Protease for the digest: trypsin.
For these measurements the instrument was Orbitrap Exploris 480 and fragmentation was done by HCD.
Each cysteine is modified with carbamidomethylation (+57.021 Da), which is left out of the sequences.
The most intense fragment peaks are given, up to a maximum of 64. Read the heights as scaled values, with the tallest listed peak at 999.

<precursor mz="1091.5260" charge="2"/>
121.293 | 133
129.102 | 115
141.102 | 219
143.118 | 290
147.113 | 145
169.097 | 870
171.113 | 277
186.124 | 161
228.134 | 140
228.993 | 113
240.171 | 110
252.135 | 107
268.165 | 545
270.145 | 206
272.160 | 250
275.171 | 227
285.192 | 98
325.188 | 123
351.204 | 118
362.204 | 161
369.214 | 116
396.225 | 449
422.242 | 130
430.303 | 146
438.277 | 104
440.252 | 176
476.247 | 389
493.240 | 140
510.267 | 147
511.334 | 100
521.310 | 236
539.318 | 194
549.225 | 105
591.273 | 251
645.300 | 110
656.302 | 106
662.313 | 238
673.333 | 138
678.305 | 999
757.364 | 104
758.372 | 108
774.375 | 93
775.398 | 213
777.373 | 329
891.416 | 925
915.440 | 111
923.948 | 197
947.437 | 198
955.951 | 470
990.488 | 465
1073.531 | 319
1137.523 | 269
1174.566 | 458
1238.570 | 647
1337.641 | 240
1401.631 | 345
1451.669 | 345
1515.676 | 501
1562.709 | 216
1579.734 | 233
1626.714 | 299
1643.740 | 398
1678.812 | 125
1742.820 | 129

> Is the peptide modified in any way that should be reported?
Yes, this peptide has oxidation on M11.

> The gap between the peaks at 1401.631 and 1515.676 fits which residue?
The match is asparagine (N): gap 114.045, residue mass 114.043.

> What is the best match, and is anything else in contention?
GLTPAVQNYTM(ox)VNVSDNSGAK [0.99]

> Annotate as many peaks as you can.
129.102	y_1-H2O
141.102	int(PA-CO)
143.118	a_2
147.113	y_1
169.097	int(PA)
171.113	b_2
228.134	int(VQ)
252.135	int(TPA-H2O)
268.165	int(PAV)
270.145	int(TPA)
272.160	b_3
275.171	y_3
351.204	b_4-H2O
362.204	y_4
369.214	b_4
396.225	int(PAVQ)
422.242	b_5-H2O
440.252	b_5
476.247	y_5
510.267	int(PAVQN)
521.310	b_6-H2O
539.318	b_6
591.273	y_6
673.333	int(PAVQNY)
678.305	y_7
777.373	y_8
891.416	y_9
923.948	y_18-CH4SO++
947.437	y_18-NH3++
955.951	y_18++
990.488	y_10
1073.531	y_11-CH4SO
1137.523	y_11
1174.566	b_11-H2O
1238.570	y_12
1337.641	y_13-CH4SO
1401.631	y_13
1451.669	y_14-CH4SO
1515.676	y_14
1579.734	y_15-CH4SO
1626.714	y_15-NH3
1643.740	y_15
1678.812	y_16-CH4SO
1742.820	y_16

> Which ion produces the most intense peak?
m/z 678.305: y_7, the last 7 residues (SDNSGAK), charge 1+.

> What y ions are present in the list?
y1, y3, y4, y5, y6, y7, y8, y9, y10, y11, y12, y13, y14, y15, y16 and y18.

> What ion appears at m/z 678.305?
The ion y_7 accounts for m/z 678.305: the last 7 residues (SDNSGAK), charge 1+.